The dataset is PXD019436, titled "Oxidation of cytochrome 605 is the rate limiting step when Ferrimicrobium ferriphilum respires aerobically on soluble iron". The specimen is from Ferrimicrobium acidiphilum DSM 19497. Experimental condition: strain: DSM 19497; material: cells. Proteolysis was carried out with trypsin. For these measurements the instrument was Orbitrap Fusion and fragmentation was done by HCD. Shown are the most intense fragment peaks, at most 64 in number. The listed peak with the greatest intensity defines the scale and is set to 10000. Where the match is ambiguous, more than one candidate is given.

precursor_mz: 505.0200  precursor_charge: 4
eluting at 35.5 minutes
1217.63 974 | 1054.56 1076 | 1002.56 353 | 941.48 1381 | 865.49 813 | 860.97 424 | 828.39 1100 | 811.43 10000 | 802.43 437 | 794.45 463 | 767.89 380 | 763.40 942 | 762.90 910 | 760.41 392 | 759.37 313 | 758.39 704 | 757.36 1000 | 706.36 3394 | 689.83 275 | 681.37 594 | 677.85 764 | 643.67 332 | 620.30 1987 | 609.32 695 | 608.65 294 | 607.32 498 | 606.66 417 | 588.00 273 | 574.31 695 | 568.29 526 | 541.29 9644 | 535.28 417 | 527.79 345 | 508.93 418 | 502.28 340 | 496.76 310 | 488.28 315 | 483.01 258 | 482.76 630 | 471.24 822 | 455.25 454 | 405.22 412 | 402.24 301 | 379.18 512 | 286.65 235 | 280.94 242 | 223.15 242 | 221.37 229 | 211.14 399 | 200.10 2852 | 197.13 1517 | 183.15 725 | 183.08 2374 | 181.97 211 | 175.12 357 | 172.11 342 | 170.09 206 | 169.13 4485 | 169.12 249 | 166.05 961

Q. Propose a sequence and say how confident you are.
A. AQPVPIGHYLLAHGWAMR, 99%

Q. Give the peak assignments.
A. 169.13 is internal PV-CO; 172.11 is a2; 175.12 is y1; 183.08 is b2-NH3; 183.15 is internal PI-CO; 197.13 is internal PV; 200.10 is b2; 211.14 is internal PI; 379.18 is y6++; 405.22 is internal PIGH; 455.25 is y16++++; 471.24 is y8++; 508.93 is y13+++; 541.29 is y14+++; 568.29 is internal PIGHY; 574.31 is y15+++; 606.66 is y16+++; 609.32 is y10++; 620.30 is y5; 677.85 is y11++; 681.37 is internal PIGHYL; 706.36 is y12++; 757.36 is y6; 762.90 is y13++; 763.40 is y13++ 13C; 811.43 is y14++; 828.39 is y7; 941.48 is y8; 1054.56 is y9; 1217.63 is y10